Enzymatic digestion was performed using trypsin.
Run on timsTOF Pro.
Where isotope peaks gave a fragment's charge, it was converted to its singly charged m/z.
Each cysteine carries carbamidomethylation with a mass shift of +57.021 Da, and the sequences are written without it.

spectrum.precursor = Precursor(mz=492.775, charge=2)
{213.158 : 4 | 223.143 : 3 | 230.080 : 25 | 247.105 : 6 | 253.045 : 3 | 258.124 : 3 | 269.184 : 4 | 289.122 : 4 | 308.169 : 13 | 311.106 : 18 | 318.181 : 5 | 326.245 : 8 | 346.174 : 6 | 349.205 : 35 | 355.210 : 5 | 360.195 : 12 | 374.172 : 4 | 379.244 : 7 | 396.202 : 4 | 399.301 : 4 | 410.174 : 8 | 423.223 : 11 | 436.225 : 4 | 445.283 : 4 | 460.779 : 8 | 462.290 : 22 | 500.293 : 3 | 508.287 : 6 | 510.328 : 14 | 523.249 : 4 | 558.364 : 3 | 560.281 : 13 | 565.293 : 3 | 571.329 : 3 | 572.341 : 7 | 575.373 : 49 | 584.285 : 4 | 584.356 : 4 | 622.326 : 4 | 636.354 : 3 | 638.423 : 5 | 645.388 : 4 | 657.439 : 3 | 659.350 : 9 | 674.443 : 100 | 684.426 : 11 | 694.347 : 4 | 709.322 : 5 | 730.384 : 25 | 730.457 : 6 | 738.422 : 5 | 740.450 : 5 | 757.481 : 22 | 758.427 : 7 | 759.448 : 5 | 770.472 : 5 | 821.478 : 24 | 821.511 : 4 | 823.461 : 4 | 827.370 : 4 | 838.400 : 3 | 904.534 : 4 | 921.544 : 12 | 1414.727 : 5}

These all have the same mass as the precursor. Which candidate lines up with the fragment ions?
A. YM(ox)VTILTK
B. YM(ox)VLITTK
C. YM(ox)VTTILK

Result: B, YM(ox)VLITTK.

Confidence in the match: firm, 99%
Assigned peaks: {"internal VL": 213.16, "b2-CH4SO": 247.11, "b2": 311.11, "internal VLI": 326.25, "b3-CH4SO": 346.17, "y3": 349.21, "internal M(ox)VL": 360.20, "b3": 410.17, "y4": 462.29, "b5-CH4SO": 572.34, "y5": 575.37, "y6": 674.44, "y7-CH4SO": 757.48, "y7": 821.48}